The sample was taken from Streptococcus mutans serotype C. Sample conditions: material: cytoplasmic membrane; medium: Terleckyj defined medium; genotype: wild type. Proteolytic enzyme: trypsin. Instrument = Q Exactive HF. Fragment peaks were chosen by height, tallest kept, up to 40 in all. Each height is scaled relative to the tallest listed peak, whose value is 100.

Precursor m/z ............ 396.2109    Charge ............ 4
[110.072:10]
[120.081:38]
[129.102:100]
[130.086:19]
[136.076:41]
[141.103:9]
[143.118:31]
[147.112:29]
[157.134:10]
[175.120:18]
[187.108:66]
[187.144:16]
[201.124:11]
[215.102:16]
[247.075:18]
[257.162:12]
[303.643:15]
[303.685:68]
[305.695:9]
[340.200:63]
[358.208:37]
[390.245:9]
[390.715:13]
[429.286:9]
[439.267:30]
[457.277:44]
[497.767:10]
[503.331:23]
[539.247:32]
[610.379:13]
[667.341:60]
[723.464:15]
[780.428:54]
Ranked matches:
#1 KGATVMDVLKDNYK (high, 90%)
PTMs: none | Chemical formula: C69H116N18O22S | Monoisotopic mass: 1580.8232 Da | Precursor error: -5.5 ppm | Matched intensity: 69% | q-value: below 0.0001 | Taxon: Streptococcus mutans
Assignments:
[110.072:10] unknown
[120.081:38] unknown
[129.102:100] y1-H2O
[130.086:19] y1-NH3
[136.076:41] Y immonium
[141.103:9] unknown
[143.118:31] unknown
[147.112:29] y1
[157.134:10] unknown
[175.120:18] unknown
[187.108:66] internal-DV-CO
[187.144:16] unknown
[201.124:11] internal-TV
[215.102:16] internal-DV
[247.075:18] internal-MD
[257.162:12] b3
[303.643:15] unknown
[303.685:68] unknown
[305.695:9] unknown
[340.200:63] b4-H2O
[358.208:37] b4
[390.245:9] unknown
[390.715:13] y6 2+
[429.286:9] unknown
[439.267:30] b5-H2O
[457.277:44] b5
[497.767:10] y8 2+
[503.331:23] unknown
[539.247:32] y4
[610.379:13] unknown
[667.341:60] y5
[723.464:15] unknown
[780.428:54] y6